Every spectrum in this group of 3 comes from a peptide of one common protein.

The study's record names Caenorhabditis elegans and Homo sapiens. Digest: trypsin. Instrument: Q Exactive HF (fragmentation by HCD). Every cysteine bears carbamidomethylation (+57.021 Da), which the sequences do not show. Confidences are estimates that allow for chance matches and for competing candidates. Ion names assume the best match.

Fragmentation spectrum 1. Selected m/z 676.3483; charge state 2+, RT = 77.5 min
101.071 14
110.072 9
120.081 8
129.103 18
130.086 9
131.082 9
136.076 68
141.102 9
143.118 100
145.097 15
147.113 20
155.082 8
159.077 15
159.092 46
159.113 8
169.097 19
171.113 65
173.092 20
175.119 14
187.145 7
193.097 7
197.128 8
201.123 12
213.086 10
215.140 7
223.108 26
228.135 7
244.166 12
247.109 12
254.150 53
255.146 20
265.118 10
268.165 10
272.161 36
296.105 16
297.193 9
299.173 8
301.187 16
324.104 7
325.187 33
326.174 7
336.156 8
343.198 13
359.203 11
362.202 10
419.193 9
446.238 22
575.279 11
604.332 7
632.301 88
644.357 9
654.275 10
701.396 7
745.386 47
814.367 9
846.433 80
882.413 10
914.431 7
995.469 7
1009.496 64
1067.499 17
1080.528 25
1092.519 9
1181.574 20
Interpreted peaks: y1 (175.12); y3 (359.20); y4 (446.24); y5 (575.28); y6 (632.30); y7 (745.39); y8 (846.43); y9 (1009.50); y11 (1181.57); b2 (171.11); b3 (272.16); b4 (343.20); b11 (1080.53); y2-NH3 (255.15); b3-H2O (254.15); b4-H2O (325.19); a2 (143.12); a3 (244.17); int(TA-CO) (145.10); int(TA-H2O) (155.08); int(TA) (173.09); int(IT-CO) (187.15); int(IT-H2O) (197.13); int(IT) (215.14); int(YT-H2O) (247.11); int(YT) (265.12); int(TAY) (336.16); Y immonium (136.08)
Suggested sequence: GITAYTIGESSPR
Reliability: firm

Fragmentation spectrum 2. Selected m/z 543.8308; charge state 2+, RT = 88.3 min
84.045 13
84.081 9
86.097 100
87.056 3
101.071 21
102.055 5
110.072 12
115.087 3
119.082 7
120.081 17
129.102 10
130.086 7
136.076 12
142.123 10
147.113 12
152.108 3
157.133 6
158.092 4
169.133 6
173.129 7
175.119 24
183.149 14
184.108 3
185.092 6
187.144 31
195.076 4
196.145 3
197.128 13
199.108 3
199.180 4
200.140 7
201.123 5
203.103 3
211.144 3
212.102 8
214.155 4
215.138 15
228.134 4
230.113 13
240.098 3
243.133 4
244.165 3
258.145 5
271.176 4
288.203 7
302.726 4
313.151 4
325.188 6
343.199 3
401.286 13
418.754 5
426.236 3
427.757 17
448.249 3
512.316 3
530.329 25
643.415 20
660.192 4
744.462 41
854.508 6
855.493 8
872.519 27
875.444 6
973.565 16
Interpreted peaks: y1 (175.12); y2 (288.20); y3 (401.29); y4 (530.33); y5 (643.42); y6 (744.46); y7 (872.52); y8 (973.57); b2 (215.14); b3 (343.20); y1-NH3 (158.09); y2-NH3 (271.18); y4-H2O (512.32); y7-H2O (854.51); y7-NH3 (855.49); y7-H2O^2+ (427.76); b2-H2O (197.13); b3-H2O (325.19); b4-H2O (426.24); a2 (187.14); int(TQ-H2O) (212.10); int(TQ) (230.11); int(IE) (243.13); E-H2O immonium (84.05); L/I immonium (86.10); Q immonium (101.07); E immonium (102.06)
Suggested sequence: ITQTIEIIR
Reliability: firm

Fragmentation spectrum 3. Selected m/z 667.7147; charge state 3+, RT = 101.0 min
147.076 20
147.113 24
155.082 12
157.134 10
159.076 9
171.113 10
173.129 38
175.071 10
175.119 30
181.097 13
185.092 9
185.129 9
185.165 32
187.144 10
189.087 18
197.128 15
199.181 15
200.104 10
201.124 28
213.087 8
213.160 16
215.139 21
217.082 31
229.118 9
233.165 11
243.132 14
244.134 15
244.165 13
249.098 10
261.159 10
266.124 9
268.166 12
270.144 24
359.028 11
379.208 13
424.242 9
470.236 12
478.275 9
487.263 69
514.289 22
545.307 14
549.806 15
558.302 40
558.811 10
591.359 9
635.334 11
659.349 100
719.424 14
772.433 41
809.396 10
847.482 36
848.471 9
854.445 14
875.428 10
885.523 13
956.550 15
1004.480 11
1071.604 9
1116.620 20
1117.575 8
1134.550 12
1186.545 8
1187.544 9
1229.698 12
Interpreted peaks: y1 (175.12); y5 (487.26); y5^2+ (244.13); y6 (558.30); y7 (659.35); y8 (772.43); y9 (885.52); y10 (956.55); b2 (213.16); b5 (478.28); b6 (591.36); b7 (719.42); b8 (847.48); b8^2+ (424.24); b11 (1116.62); b11^2+ (558.81); b12 (1229.70); y5-NH3 (470.24); b10-H2O^2+ (514.29); b11-H2O^2+ (549.81); a2 (185.17); int(AL-CO) (157.13); int(SA) (159.08); int(VA) (171.11); int(PS) (185.09); int(AL) (185.13); int(IT-CO) (187.14); int(IT-H2O) (197.13); int(IT) (215.14); int(AGH) (266.12); int(PTA) (270.14); int(HLQ) (379.21)
Suggested sequence: IVAGHLQQPTALITAPSAGR
Reliability: firm

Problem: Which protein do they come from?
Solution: Low-density lipoprotein receptor-related protein (lrp-1, Q04833, Caenorhabditis elegans).